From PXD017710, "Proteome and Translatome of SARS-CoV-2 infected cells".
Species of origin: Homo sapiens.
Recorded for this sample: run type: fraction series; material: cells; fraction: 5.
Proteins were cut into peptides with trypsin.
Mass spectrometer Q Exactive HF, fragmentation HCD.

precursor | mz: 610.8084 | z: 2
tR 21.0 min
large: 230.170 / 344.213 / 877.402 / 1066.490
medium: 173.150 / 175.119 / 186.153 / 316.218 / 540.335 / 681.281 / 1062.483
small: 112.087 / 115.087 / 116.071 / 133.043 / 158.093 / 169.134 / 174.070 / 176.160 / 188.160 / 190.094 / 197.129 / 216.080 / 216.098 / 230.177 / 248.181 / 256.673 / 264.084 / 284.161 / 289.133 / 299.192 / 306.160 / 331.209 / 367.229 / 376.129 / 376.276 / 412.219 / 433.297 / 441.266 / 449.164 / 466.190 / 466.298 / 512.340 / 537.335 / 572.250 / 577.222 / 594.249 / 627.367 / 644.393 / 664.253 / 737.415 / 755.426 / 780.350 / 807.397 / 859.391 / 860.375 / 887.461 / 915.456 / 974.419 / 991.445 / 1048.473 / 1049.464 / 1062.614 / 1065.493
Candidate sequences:
1) [TMT6plex]-NPVSQC[Carbamidomethyl]MR, probability 99%
Modified residues: a TMT 6/10/11-plex tag on the N-terminus and carbamidomethylation on C6
Calculated monoisotopic mass: 1219.6005 Da
Intensity explained: 66%
Bonds covered: 7 of 7
Protein match: TAR DNA-binding protein 43 (TARDBP, Q13148)
Residues: 45-52
Measured neutral mass: 1219.602 Da
Peak identities: [(112.09, "immonium R-NH3"), (133.04, "immonium C(cam)"), (158.09, "y1-NH3"), (169.13, "PV-CO internal"), (175.12, "y1"), (197.13, "PV internal"), (216.10, "SQ internal"), (230.17, "intact tag"), (284.16, "PVS internal"), (289.13, "y2-NH3"), (306.16, "y2"), (316.22, "a1"), (344.21, "b1"), (376.13, "SQC[Carbamidomethyl] internal"), (412.22, "PVSQ internal"), (441.27, "b2"), (449.16, "y3-NH3"), (466.19, "y3"), (512.34, "a3"), (540.34, "b3"), (572.25, "PVSQC[Carbamidomethyl] internal"), (577.22, "y4-NH3"), (594.25, "y4"), (627.37, "b4"), (664.25, "y5-NH3"), (681.28, "y5"), (737.42, "b5-H2O"), (755.43, "b5"), (780.35, "y6"), (859.39, "y7-H2O"), (860.38, "y7-NH3"), (877.40, "y7"), (887.46, "a6"), (915.46, "b6")]